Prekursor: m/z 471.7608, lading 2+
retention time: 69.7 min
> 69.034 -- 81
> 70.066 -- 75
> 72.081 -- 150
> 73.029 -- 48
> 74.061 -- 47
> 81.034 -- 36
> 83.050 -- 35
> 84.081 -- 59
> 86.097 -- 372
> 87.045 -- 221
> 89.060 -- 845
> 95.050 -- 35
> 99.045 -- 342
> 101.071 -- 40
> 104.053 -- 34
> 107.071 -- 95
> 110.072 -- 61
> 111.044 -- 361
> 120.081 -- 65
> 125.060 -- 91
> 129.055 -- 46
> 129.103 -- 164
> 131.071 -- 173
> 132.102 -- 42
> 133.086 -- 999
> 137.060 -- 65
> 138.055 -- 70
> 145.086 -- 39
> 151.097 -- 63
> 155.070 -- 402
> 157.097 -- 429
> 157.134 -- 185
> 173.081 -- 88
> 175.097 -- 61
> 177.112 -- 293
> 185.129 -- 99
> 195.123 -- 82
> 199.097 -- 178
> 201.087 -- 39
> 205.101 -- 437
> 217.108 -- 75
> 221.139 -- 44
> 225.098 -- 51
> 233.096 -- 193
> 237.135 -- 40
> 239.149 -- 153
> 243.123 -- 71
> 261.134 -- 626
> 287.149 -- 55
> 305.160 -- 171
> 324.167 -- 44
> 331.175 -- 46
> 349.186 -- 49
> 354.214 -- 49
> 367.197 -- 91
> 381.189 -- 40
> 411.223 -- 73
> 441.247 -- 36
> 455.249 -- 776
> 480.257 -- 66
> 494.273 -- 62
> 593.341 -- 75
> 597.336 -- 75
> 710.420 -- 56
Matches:
  TMLGVSHVV (0.98)
Modifications: none
Calculated monoisotopic mass: 941.5004 Da
Error: +7.0 ppm
Bond coverage: 4 of 8
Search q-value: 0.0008
Taxon: Homo sapiens
Assignments: y3 +HVV = 354.214 | y4 +S = 441.247 | y6 +GV = 597.336 | y7 +L = 710.420 | b2 +TM = 233.096 | a1 = 74.061 | a2 = 205.101 | imm(V) = 72.081 | imm(L/I) = 86.097 | imm(M) = 104.053 | imm(H) = 110.072

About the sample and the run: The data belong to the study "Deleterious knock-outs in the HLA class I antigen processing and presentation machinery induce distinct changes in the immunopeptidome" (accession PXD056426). Material from Homo sapiens was analysed. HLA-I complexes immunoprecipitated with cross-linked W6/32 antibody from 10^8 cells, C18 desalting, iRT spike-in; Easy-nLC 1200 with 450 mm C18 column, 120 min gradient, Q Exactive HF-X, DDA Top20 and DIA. Sample details: strain: HAP1; material: cultured cells; extract: HLA class I immunopeptides (W6/32 immunoprecipitation). The workflow contained no protease digestion step. The peptide ions were fragmented by HCD.